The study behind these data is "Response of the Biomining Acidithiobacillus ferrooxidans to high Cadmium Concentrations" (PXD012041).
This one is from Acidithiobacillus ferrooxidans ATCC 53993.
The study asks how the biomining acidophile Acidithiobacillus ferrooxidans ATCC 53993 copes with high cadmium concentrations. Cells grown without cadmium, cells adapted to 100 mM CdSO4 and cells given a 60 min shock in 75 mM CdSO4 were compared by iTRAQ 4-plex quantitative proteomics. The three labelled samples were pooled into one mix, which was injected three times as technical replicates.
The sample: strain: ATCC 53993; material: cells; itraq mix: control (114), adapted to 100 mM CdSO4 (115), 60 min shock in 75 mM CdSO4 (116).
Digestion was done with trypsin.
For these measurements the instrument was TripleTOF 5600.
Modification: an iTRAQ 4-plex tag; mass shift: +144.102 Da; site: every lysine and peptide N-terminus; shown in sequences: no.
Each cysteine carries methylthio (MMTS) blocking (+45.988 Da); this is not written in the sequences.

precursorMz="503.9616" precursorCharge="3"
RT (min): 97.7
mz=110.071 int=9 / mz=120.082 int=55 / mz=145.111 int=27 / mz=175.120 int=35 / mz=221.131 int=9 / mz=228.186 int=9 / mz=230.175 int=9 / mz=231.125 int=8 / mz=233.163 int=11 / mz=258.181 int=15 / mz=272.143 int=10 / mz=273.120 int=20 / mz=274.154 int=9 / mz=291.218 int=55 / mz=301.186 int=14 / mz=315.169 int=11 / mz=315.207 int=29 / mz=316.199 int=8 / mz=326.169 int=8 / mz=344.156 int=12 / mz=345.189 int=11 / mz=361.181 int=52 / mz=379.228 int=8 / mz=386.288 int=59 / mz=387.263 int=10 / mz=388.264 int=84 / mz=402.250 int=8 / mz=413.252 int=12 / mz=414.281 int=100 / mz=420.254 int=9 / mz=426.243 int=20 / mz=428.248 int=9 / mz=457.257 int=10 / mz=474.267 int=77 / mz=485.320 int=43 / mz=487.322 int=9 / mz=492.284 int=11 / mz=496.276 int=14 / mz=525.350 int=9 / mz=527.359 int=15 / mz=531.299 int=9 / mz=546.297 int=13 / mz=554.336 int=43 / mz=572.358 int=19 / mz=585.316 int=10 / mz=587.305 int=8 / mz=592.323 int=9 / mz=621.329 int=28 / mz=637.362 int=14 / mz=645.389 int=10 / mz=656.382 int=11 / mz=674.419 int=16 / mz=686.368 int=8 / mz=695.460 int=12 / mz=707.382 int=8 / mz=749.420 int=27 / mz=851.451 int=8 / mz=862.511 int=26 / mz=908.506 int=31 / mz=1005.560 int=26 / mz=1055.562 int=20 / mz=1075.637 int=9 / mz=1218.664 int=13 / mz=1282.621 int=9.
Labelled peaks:
y1 +K 291.218
y4 +GSG 492.284
b2 +GL 315.207
b3 +V 414.281
b4 +L 527.359
b5 +F 674.419
b10 1075.637
a3 386.288
immonium F 120.082
Interpretation: GLVLFVGSTGSGK
Probability: 0.90
Modified residues: only the fixed ones
Error: -11.7 ppm
Backbone bonds with an ion: 7 of 12
Neutral mass: 1508.863 Da
Stretches of unproven order: G1-L2, V6-T9, S11-G12